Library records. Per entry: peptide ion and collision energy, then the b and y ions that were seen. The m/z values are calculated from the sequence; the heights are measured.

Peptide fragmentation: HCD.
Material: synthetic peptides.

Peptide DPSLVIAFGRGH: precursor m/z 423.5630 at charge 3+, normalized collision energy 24
• 156.077 (136) <y1>
• 213.087 (407) <b2>
• 213.614 (25) <y4^2>
• 287.148 (284) <y5^2>
• 300.119 (259) <b3>
• 322.667 (530) <y6^2>
• 369.199 (25) <y3>
• 379.209 (801) <y7^2>
• 413.203 (123) <b4>
• 426.221 (493) <y4>
• 428.743 (789) <y8^2>
• 485.285 (284) <y9^2>
• 512.271 (234) <b5>
• 528.795 (752) <b10^2>
• 573.289 (703) <y5>
• 577.327 (86) <y11^2>
• 625.356 (111) <b6>
• 644.326 (999) <y6>
• 696.393 (49) <b7>
• 757.410 (382) <y7>
• 856.479 (74) <y8>

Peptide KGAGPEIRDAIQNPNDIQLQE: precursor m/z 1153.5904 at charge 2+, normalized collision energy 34
• 148.060 (20) <y1>
• 257.161 (50) <b3>
• 276.119 (230) <y2>
• 314.182 (70) <b4>
• 389.203 (60) <y3>
• 517.262 (70) <y4>
• 540.278 (100) <b6>
• 618.838 (80) <b12^2>
• 653.362 (70) <b7>
• 675.860 (250) <b13^2>
• 724.386 (70) <b14^2>
• 781.408 (80) <b15^2>
• 838.921 (999) <b16^2>
• 895.463 (310) <b17^2>
• 924.490 (170) <b9>
• 956.468 (80) <y8>
• 959.492 (330) <b18^2>
• 995.527 (90) <b10>
• 1016.035 (140) <b19^2>
• 1080.064 (50) <b20^2>
• 1089.543 (30) <y20^2>
• 1108.611 (200) <b11>
• 1236.670 (170) <b12>
• 1350.712 (280) <b13>

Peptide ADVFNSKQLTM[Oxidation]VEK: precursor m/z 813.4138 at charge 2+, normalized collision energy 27
• 147.113 (170) <y1>
• 187.071 (20) <b2>
• 276.155 (180) <y2>
• 286.140 (340) <b3>
• 375.224 (130) <y3>
• 433.208 (110) <b4>
• 522.259 (110) <y4>
• 547.251 (80) <b5>
• 597.313 (160) <y10^2>
• 623.307 (200) <y5>
• 626.306 (60) <b11^2>
• 634.283 (80) <b6>
• 670.848 (450) <y11^2>
• 675.840 (40) <b12^2>
• 720.382 (999) <y12^2>
• 736.391 (140) <y6>
• 740.361 (50) <b13^2>
• 762.378 (60) <b7>
• 777.895 (70) <y13^2>
• 864.450 (290) <y7>
• 890.437 (100) <b8>
• 992.544 (160) <y8>
• 1003.521 (100) <b9>
• 1079.577 (230) <y9>
• 1104.568 (70) <b10>
• 1193.620 (220) <y10>
• 1251.604 (40) <b11>
• 1340.688 (80) <y11>
• 1350.672 (70) <b12>
• 1479.715 (70) <b13>

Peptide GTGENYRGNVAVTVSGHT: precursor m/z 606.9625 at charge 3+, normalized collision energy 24
• 120.066 (280) <y1>
• 129.066 (50) <y2^2>
• 159.076 (150) <b2>
• 257.124 (80) <y2>
• 301.151 (70) <y6^2>
• 314.146 (50) <y3>
• 345.140 (40) <b4>
• 401.178 (190) <y4>
• 418.188 (60) <b8^2>
• 500.246 (250) <y5>
• 524.744 (120) <b10^2>
• 560.263 (260) <b11^2>
• 601.294 (999) <y6>
• 680.852 (70) <y13^2>
• 700.362 (390) <y7>
• 737.873 (170) <y14^2>
• 771.400 (210) <y8>
• 802.395 (90) <y15^2>
• 830.906 (390) <y16^2>
• 949.412 (70) <b9>
• 1119.518 (110) <b11>

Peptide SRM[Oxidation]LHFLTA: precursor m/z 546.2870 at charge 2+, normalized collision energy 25
• 191.103 (160) <y2>
• 304.187 (60) <y3>
• 321.163 (150) <b5^2>
• 394.697 (729) <b6^2>
• 451.239 (999) <b7^2>
• 501.763 (619) <b8^2>
• 504.260 (50) <b4>
• 588.314 (30) <y5>
• 641.319 (240) <b5>
• 788.387 (140) <b6>
• 901.471 (100) <b7>

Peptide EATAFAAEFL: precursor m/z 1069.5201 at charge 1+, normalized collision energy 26
• 132.102 (27) <y1>
• 201.087 (137) <b2>
• 279.170 (192) <y2>
• 302.135 (110) <b3>
• 373.172 (356) <b4>
• 408.213 (68) <y3>
• 479.250 (55) <y4>
• 520.240 (561) <b5>
• 550.287 (137) <y5>
• 591.277 (931) <b6>
• 662.314 (766) <b7>
• 697.356 (150) <y6>
• 768.393 (27) <y7>
• 791.357 (999) <b8>
• 869.440 (14) <y8>
• 938.425 (329) <b9>

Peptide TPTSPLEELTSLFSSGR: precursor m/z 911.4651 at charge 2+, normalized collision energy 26
• 199.108 (250) <b2>
• 232.140 (50) <y2>
• 300.155 (100) <b3>
• 319.172 (100) <y3>
• 387.187 (500) <b4>
• 406.204 (200) <y4>
• 553.273 (300) <y5>
• 597.324 (50) <b6>
• 666.357 (150) <y6>
• 718.375 (400) <y13^2>
• 726.367 (100) <b7>
• 753.389 (250) <y7>
• 761.891 (150) <y14^2>
• 812.415 (100) <y15^2>
• 854.437 (350) <y8>
• 860.941 (200) <y16^2>
• 967.521 (250) <y9>
• 968.494 (100) <b9>
• 1096.563 (300) <y10>
• 1225.606 (250) <y11>
• 1269.657 (50) <b12>
• 1338.690 (50) <y12>
• 1435.743 (999) <y13>
• 1522.775 (200) <y14>
• 1623.822 (150) <y15>

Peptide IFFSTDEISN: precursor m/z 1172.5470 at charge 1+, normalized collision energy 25
• 220.093 (40) <y2>
• 261.160 (120) <b2>
• 333.177 (30) <y3>
• 408.228 (110) <b3>
• 462.219 (30) <y4>
• 495.260 (70) <b4>
• 577.246 (20) <y5>
• 596.308 (40) <b5>
• 678.294 (70) <y6>
• 711.335 (240) <b6>
• 765.326 (90) <y7>
• 840.377 (999) <b7>
• 912.395 (140) <y8>
• 953.461 (579) <b8>
• 1040.494 (160) <b9>
• 1059.463 (20) <y9>

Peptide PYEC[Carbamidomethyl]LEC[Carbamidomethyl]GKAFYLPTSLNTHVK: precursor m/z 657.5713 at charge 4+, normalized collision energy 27
• 147.113 (120) <y1>
• 261.123 (140) <b2>
• 383.240 (50) <y3>
• 390.166 (140) <b3>
• 399.727 (90) <y7^2>
• 484.288 (90) <y4>
• 498.777 (999) <y9^2>
• 550.197 (70) <b4>
• 555.319 (50) <y10^2>
• 598.331 (320) <y5>
• 604.757 (120) <b10^2>
• 663.281 (170) <b5>
• 678.292 (330) <b11^2>
• 711.415 (150) <y6>
• 759.823 (360) <b12^2>
• 792.323 (320) <b6>
• 798.447 (490) <y7>
• 816.365 (350) <b13^2>
• 899.495 (440) <y8>
• 952.354 (190) <b7>
• 996.547 (789) <y9>
• 1009.375 (50) <b8>
• 1137.470 (30) <b9>

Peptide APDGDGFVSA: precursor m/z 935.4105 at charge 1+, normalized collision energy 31
• 169.097 (140) <b2>
• 284.124 (140) <b3>
• 341.146 (90) <b4>
• 456.173 (589) <b5>
• 513.194 (430) <b6>
• 660.262 (999) <b7>
• 759.331 (460) <b8>
• 846.363 (160) <b9>
• 864.373 (270) <y9>